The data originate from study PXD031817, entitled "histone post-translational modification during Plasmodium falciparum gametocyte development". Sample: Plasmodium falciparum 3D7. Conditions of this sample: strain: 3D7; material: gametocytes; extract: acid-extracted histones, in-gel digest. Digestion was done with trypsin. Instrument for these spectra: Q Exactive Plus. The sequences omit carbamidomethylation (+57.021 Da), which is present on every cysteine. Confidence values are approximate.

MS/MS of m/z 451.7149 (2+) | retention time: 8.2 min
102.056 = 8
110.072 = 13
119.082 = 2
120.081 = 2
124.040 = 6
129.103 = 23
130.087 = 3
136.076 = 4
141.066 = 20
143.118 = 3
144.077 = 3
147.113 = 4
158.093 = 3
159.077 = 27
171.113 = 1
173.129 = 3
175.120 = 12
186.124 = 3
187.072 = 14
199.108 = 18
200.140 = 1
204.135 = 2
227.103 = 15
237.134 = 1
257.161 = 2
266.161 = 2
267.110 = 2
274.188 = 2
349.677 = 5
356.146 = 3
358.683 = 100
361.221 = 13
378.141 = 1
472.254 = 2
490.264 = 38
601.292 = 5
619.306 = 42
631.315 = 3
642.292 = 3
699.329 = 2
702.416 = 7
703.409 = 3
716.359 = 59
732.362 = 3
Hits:
* GEPEESVR: very strong, 99%
Chemical formula: C36H59N11O16
Theoretical neutral mass: 901.4141 Da
Precursor error: +1.2 ppm
Bond coverage: 6 of 7
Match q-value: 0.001
Source protein: PhIL1 interacting protein PIP2 (PF3D7_1431100, Q8ILF4)
Measured neutral mass: 901.415 Da
Residues whose order the peaks leave open: G1-E2
Ion assignments: Imm-E at 102.056, y1-NH3 at 158.093, a2 at 159.077, y1 at 175.120, b2 at 187.072, internal EP-CO at 199.108, internal EP at 227.103, y2-NH3 at 257.161, y2 at 274.188, y6-H2O(2+) at 349.677, internal EPE at 356.146, y6(2+) at 358.683, y3 at 361.221, y4-H2O at 472.254, y4 at 490.264, y5-H2O at 601.292, y5 at 619.306, y6-NH3 at 699.329, y6 at 716.359